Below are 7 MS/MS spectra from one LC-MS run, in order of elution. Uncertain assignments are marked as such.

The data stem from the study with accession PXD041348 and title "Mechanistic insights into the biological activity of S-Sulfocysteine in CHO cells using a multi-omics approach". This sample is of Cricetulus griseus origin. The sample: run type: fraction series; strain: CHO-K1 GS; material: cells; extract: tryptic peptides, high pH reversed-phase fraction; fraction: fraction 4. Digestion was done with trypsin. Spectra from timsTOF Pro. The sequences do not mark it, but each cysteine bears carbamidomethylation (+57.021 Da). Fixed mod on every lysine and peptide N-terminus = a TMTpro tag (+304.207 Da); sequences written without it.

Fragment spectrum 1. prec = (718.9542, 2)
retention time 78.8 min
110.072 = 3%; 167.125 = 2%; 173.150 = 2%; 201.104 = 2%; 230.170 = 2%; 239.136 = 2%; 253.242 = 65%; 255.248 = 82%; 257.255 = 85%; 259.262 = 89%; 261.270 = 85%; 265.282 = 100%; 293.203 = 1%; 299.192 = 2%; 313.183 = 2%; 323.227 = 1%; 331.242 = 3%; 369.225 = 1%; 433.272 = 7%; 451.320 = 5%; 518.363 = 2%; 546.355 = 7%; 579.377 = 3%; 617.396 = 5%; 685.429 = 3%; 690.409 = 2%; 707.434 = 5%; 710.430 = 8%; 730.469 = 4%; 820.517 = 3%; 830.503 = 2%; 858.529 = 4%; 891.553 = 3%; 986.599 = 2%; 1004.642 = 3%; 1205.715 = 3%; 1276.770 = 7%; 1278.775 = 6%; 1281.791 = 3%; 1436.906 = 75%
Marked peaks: b1 (433.27), y1 (451.32), a2 (518.36), b2 (546.36), y2 (579.38), b3 (617.40), y3-17 (690.41), y3 (707.43), b4 (730.47), y4 (820.52), b5 (858.53), y5 (891.55), b6 (986.60), y6 (1004.64), precursor (1436.91)
Candidate sequences: {"QLALQQK": 0.90}
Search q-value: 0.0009

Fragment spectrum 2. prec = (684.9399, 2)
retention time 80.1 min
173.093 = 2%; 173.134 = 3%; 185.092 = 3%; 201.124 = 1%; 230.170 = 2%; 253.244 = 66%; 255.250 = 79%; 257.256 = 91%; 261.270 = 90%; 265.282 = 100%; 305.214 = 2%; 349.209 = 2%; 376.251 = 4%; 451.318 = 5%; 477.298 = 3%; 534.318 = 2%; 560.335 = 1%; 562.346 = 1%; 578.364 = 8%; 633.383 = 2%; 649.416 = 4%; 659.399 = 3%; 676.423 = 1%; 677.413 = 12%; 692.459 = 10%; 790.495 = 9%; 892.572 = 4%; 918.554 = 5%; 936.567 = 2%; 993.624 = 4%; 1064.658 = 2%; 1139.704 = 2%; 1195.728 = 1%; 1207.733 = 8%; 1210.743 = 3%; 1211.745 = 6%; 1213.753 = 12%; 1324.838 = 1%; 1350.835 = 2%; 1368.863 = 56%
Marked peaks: cleaved tag (305.21), b1 (376.25), y1 (451.32), b2 (477.30), b3-18 (560.34), y2-17 (562.35), a4 (649.42), b4-18 (659.40), precursor-17(2+) (676.42), b4 (677.41), y3 (692.46), b5 (790.50), y5 (892.57), b6 (918.55), y6 (993.62), precursor (1368.86)
Candidate sequences: {"ATTVLQK": 0.90}
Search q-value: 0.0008

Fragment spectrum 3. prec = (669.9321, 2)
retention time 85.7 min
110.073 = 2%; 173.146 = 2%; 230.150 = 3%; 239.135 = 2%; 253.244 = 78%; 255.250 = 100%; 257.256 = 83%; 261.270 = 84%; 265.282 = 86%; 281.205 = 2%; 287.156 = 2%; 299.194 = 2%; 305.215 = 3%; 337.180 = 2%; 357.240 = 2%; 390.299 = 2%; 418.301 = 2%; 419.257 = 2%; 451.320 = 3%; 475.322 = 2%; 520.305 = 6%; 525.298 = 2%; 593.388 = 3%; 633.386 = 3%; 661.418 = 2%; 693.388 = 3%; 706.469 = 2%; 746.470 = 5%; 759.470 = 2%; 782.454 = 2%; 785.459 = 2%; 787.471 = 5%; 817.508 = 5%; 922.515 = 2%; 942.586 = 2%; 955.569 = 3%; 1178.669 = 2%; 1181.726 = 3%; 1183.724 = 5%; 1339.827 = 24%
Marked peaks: cleaved tag (305.22), b1 (419.26), y1 (451.32), b2 (520.31), y3 (593.39), b3 (633.39), precursor-17(2+) (661.42), y4 (706.47), b4 (746.47), b5 (817.51)
Candidate sequences: {"NTIIAAK": 0.85}
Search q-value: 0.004

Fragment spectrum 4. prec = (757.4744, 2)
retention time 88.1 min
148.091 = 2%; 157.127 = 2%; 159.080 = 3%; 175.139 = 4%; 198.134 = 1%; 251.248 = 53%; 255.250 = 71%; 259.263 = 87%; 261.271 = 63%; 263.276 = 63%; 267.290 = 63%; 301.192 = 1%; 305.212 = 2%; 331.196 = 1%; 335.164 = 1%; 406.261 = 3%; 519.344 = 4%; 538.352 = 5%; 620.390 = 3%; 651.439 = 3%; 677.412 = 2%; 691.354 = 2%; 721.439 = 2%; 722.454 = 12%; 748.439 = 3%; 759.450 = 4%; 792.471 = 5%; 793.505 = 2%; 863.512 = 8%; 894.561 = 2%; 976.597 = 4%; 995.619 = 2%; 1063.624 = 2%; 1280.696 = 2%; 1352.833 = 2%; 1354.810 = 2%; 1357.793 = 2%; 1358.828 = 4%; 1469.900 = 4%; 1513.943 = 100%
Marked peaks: cleaved tag (305.21), b1 (406.26), b2 (519.34), y2 (538.35), b3 (620.39), y3 (651.44), b4 (721.44), b5 (792.47), y5 (793.51), b6 (863.51), y6 (894.56), b7 (976.60), y7 (995.62), b8 (1063.62), precursor (1513.94)
Candidate sequences: {"TITTAAISK": 0.90}
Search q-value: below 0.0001

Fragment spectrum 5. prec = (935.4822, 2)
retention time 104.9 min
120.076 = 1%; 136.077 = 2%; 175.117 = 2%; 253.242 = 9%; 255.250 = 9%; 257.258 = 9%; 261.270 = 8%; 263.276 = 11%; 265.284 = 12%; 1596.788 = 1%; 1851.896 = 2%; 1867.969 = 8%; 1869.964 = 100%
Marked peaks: immonium Y (136.08), y1 (175.12), b12 (1596.79), precursor (1869.96)
Candidate sequences: {"YLSSTTGFGTNYVR": 0.60}

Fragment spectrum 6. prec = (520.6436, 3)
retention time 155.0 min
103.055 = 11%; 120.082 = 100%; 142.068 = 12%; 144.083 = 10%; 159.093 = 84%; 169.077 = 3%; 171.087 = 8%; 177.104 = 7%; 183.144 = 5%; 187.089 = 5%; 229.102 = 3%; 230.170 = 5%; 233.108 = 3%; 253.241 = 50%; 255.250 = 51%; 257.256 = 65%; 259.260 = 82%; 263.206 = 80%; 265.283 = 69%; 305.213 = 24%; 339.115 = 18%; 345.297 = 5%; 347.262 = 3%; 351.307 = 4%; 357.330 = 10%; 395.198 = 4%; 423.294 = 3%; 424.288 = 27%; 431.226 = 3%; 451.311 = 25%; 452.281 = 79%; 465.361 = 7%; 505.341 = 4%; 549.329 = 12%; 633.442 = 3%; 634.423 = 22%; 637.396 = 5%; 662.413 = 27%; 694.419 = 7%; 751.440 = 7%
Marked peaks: immonium F (120.08), immonium W (159.09), cleaved tag (305.21), a1 (424.29), y1 (451.31), b1 (452.28), b2 (549.33), a3 (634.42), y2 (637.40), b3 (662.41), y3 (694.42), y4 (751.44)
Candidate sequences: {"FPLFGGWK": 0.99}
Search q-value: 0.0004

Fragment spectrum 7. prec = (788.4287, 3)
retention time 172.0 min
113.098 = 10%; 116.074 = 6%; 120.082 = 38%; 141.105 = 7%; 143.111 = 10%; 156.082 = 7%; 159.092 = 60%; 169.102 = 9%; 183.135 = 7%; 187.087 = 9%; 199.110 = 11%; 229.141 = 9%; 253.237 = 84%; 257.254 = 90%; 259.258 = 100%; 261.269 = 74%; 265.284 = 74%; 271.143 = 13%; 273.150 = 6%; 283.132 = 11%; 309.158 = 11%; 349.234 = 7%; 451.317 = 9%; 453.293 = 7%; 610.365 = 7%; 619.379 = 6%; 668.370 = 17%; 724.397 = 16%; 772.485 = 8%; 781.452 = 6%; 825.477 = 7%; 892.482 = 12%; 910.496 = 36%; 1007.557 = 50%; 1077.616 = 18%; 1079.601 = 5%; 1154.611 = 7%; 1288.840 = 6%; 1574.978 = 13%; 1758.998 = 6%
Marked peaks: immonium F (120.08), immonium W (159.09), y6 (668.37), b4 (724.40), y7 (781.45), b6-18 (892.48), b6 (910.50), y9 (1007.56), y10 (1154.61)
Candidate sequences: {"FSANVSWLFPELPGLPER": 0.90}
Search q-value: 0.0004